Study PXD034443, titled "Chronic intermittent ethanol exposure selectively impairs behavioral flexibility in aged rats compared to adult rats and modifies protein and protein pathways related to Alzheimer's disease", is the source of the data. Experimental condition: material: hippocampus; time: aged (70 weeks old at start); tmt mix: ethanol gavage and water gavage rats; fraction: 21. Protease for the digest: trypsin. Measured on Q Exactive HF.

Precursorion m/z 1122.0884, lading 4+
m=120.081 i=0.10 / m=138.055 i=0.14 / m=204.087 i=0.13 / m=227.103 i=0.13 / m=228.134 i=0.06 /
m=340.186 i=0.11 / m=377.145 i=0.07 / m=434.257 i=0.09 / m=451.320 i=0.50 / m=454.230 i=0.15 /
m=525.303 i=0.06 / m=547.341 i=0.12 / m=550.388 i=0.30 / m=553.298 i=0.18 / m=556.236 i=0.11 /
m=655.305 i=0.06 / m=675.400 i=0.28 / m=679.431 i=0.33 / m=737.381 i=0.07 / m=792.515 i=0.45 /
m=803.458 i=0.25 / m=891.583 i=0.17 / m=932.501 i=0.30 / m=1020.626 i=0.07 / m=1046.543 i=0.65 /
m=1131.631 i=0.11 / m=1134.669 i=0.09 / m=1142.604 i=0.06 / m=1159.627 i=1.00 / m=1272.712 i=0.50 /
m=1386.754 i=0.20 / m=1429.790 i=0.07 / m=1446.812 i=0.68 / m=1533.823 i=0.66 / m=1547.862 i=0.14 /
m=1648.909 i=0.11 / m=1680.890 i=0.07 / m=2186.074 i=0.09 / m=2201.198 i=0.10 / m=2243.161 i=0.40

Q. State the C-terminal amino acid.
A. Residue: lysine (K).

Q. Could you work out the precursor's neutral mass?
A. Subtract 1.00728 from the m/z and multiply the result by 4: 4484.324 Da.

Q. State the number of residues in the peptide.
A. Length: 33 residues.

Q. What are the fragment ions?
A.
451.320  y1
550.388  y2
679.431  y3
792.515  y4
891.583  y5
1020.626  y6
1134.669  y7
1446.812  y10
1547.862  y11
1648.909  y12
2201.198  y17
434.257  b1
547.341  b2
675.400  b3
803.458  b4
932.501  b5
1046.543  b6
1159.627  b7
1272.712  b8
1386.754  b9
1533.823  b10
1680.890  b11
2186.074  b15
1429.790  y10-17
1142.604  b7-17
1131.631  a7
2243.161  prec(2+)
227.103  int(PE)
228.134  int(NI)
340.186  int(PEI)
377.145  int(DNF)
454.230  int(PEIN)
553.298  int(PEINV)
556.236  int(PSQNE)
655.305  int(PSQNEV)
120.081  F immonium

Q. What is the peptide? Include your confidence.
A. [+304.2071]-ELQQENIINFFEDNFVPEINVTTPSQNEVLEVK[+304.2071]
P(correct): 0.99

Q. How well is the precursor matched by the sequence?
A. The m/z calculates to 1122.0885, so the error is -0.1 ppm.